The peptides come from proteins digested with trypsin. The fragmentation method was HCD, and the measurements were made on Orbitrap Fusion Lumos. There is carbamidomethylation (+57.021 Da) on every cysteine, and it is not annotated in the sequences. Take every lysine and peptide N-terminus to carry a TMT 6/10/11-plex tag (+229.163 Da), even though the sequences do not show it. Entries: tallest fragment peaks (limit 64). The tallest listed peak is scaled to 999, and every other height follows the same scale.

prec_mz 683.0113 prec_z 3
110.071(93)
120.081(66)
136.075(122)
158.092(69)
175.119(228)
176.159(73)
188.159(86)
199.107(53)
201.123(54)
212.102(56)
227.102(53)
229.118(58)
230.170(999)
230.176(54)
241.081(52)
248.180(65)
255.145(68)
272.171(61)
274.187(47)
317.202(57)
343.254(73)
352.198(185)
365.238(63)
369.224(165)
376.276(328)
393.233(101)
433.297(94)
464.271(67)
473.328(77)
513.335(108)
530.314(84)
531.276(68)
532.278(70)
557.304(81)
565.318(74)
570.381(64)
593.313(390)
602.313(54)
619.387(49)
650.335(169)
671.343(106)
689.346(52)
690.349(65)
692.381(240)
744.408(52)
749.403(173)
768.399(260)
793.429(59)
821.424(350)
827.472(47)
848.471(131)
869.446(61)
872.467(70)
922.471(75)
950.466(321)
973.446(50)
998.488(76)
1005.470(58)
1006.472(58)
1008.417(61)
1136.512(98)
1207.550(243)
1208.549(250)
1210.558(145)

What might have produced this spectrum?
- SFEVEEVETPNSTPPR (99%)

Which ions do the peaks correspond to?
* 230.170 = tag ion
* 593.313 = b3
* 821.424 = b5
* 950.466 = b6
* 768.399 = y7
* 692.381 = b4
* 175.119 = y1
* 352.198 = y3-NH3
* 369.224 = y3
* 671.343 = y6
* 557.304 = y5
* 998.488 = y9
* 922.471 = a6
* 565.318 = a3
* 158.092 = y1-NH3
* 255.145 = y2-NH3
* 464.271 = b2
* 120.081 = imm. F
* 869.446 = y8
* 272.171 = y2
* 793.429 = a5
* 317.202 = b1

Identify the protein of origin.
Septin-9 isoform b (A0A480MI58), residues 201 to 216; it is shared, with other genes numbering 12.

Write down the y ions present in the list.
y1, y2, y3, y5, y6, y7, y8 and y9.

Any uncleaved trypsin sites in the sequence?
Missed sites: 0.